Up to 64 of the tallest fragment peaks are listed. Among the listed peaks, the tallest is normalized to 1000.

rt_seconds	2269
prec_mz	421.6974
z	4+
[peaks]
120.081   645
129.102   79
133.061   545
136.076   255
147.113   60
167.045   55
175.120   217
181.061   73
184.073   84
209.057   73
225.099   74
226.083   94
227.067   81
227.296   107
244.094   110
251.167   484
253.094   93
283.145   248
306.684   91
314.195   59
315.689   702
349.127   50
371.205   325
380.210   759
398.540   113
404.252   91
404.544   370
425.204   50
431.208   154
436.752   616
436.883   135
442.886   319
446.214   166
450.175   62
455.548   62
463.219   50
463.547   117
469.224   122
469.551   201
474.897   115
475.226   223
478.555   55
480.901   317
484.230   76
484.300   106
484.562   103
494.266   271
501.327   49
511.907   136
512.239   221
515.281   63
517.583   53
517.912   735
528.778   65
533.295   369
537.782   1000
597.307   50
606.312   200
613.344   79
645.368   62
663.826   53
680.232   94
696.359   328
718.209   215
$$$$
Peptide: DQNDHSDLEEGIRR - 99%
Chemical formula: C66H106N24O28 | Calculated monoisotopic mass: 1682.7608 Da | Bond coverage: 10 of 13 | Measured neutral mass: 1682.760 Da
Explained peaks: y(9)++ = 537.782, y(6)++ = 380.210, y(5)++ = 315.689, y(7)++ = 436.752, y(4)++ = 251.167, y(10)+++ = 404.544, y(6)-H2O++ = 371.205, y(11)+++ = 442.886, y(12)+++ = 480.901, y(8)++ = 494.266, y(1) = 175.120, y(10)++ = 606.312, b(2) = 244.094, y(4)-NH3 = 484.300, b(6)-NH3 = 680.232, b(2)-H2O = 226.083, DH internal = 253.094, y(5)-H2O++ = 306.684, b(2)-NH3 = 227.067, y(5)-NH3 = 613.344, HS internal = 225.099, y(9)-H2O++ = 528.778, y(2)-NH3 = 314.195, y(11)++ = 663.826, y(10)-H2O++ = 597.307, y(4) = 501.327

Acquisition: The biological source of the sample is Arabidopsis thaliana. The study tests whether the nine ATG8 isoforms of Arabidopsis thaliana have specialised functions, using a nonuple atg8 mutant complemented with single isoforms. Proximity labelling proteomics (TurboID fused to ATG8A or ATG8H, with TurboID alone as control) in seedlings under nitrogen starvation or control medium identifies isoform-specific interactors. Experimental condition: strain: Col-0; material: seedlings, 7-day-old; extract: streptavidin pull-down of biotinylated proteins, on-bead trypsin digest. For digestion, trypsin was used. Spectra from Orbitrap Exploris 480, fragmentation method HCD.